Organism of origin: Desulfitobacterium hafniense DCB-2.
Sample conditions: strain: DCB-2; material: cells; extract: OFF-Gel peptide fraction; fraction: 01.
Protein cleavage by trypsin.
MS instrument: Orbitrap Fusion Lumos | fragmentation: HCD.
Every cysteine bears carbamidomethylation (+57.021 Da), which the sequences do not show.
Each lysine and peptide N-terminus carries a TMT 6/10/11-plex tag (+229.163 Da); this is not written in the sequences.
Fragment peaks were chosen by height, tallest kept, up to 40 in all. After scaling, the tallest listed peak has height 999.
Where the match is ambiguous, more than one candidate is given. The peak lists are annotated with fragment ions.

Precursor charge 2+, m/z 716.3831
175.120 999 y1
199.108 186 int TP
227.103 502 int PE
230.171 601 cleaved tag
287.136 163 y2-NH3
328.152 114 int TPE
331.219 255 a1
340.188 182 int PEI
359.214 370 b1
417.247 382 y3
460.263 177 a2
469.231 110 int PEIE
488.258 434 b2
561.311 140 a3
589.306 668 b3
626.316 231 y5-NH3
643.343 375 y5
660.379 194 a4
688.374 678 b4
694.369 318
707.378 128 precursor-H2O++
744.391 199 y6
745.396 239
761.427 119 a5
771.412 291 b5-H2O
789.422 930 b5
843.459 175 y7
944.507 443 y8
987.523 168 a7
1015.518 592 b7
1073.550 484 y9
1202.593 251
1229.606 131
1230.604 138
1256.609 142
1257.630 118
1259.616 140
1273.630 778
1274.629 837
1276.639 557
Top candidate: EETVTPEIER
Match confidence: 99%
Next best: n/a
Mods: only the fixed ones | Calculated mass: 1430.7456 Da | Cleavages seen: 7 of 9 | Precursor neutral mass: 1430.752 Da